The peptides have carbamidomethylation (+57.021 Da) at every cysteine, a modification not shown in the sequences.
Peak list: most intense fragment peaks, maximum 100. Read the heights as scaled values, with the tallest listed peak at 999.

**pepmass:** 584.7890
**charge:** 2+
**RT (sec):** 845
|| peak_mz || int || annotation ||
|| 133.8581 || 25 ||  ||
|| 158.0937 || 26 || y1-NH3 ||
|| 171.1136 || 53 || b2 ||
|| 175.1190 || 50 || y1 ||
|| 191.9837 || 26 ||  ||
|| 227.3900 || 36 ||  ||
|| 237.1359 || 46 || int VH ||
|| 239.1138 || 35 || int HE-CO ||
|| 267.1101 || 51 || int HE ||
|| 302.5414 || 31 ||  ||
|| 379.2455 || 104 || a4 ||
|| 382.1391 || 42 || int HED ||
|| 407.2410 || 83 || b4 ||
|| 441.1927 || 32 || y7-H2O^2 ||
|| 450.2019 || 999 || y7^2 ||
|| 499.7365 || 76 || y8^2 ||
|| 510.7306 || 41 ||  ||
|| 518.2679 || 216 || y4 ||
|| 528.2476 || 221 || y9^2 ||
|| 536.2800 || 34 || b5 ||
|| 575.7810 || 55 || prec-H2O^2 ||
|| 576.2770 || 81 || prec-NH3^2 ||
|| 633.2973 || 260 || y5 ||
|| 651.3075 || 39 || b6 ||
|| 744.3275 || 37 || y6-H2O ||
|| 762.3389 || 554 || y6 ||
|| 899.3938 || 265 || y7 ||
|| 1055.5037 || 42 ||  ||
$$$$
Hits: {"LGVHEDTQNR": "99%"}
Molecular formula: C47H77N17O18; Theoretical neutral mass: 1167.5632 Da; Precursor mass error: +0.2 ppm; Explained intensity: 94%; Order not fixed by the main ion series: T7-N9

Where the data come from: Organisms in this study: Escherichia coli and Saccharomyces cerevisiae. Recorded for this sample: material: recombinant Trx-Pol32 RBM (aa 248-264) fusion protein expressed in E. coli; treatment: in vitro kinase reaction with TAP-tagged Cdc5. The peptides come from proteins digested with trypsin. Spectra from Orbitrap Exploris 480, fragmentation method HCD.